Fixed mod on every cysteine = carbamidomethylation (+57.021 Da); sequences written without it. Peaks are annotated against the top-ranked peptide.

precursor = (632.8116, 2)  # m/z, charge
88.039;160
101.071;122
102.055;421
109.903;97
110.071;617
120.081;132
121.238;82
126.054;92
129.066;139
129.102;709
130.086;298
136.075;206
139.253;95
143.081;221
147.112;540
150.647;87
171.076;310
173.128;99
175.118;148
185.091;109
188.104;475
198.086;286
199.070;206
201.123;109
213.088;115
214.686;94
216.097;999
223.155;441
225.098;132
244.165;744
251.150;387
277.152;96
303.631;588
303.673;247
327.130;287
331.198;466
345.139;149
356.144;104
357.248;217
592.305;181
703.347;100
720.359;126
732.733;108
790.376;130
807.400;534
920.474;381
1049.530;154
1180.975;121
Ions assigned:
immonium Q	101.071
immonium E	102.055
immonium F	120.081
y1-H2O	129.102
y1-NH3	130.086
y1	147.112
LS-CO internal	173.128
SP internal	185.091
a2	188.104
b2-H2O	198.086
b2-NH3	199.070
LS internal	201.123
b2	216.097
y2	244.165
b3-H2O	327.130
y3	331.198
b3	345.139
y5	592.305
y6-NH3	703.347
y6	720.359
y7-NH3	790.376
y7	807.400
y8	920.474
y9	1049.530
ID: NTELSQNFSPK, firm
Mods: none
Molecular formula: C54H85N15O20
Error: -0.7 ppm
Bond coverage: 8 of 10
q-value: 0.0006
From protein: Zinc finger protein 354A (ZNF354A, O60765)
Organism: Homo sapiens

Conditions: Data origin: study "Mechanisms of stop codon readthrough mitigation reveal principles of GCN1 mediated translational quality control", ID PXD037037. Organisms in this study: Caenorhabditis elegans and Homo sapiens. The proteins underwent trypsin digestion. Fragmentation: HCD; instrument: Q Exactive HF.